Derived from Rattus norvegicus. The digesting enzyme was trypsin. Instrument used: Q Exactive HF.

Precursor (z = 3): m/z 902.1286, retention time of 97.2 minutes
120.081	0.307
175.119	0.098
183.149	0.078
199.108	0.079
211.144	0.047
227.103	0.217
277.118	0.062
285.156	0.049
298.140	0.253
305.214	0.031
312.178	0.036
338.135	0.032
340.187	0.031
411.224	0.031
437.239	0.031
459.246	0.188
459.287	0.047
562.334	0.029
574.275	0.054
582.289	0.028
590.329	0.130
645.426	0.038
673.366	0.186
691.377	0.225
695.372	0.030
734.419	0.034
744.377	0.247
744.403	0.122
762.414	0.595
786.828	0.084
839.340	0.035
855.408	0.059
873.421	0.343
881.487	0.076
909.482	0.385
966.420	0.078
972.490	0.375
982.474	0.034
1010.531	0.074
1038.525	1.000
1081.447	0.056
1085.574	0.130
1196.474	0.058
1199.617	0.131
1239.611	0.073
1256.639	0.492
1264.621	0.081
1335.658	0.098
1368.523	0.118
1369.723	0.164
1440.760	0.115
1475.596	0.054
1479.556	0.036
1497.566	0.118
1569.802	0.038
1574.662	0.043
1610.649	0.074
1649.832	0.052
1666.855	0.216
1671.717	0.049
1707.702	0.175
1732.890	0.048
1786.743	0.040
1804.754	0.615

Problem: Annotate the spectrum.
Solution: 175.119 [y1]; 312.178 [y2]; 459.246 [y3]; 574.275 [y4]; 744.377 [y6]; 873.421 [y7]; 972.490 [y8]; 1085.574 [y9]; 1199.617 [y10]; 1256.639 [y11]; 1369.723 [y12]; 1440.760 [y13]; 1569.802 [y14]; 1666.855 [y15]; 459.287 [b2]; 590.329 [b3]; 691.377 [b4]; 762.414 [b5]; 909.482 [b6]; 1038.525 [b7]; 1264.621 [b9]; 1335.658 [b10]; 1732.890 [b14]; 855.408 [y7-H2O]; 1239.611 [y11-NH3]; 1649.832 [y15-NH3]; 673.366 [b4-H2O]; 744.403 [b5-H2O]; 562.334 [a3]; 734.419 [a5]; 881.487 [a6]; 1010.531 [a7]; 199.108 [internal EP-CO]; 227.103 [internal EP]; 277.118 [internal FE]; 285.156 [internal LGN]; 298.140 [internal PEA]; 411.224 [internal PEAL]; 582.289 [internal PEALGN]; 120.081 [immonium F]; 305.214 [intact tag]

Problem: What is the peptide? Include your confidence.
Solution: (tmtpro)-PGMTAFEPEALGNLVEGLDFHR
Posterior probability: 0.99

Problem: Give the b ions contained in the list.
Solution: b2, b3, b4, b5, b6, b7, b9, b10 and b14.

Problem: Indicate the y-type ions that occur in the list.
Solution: y1, y2, y3, y4, y6, y7, y8, y9, y10, y11, y12, y13, y14 and y15.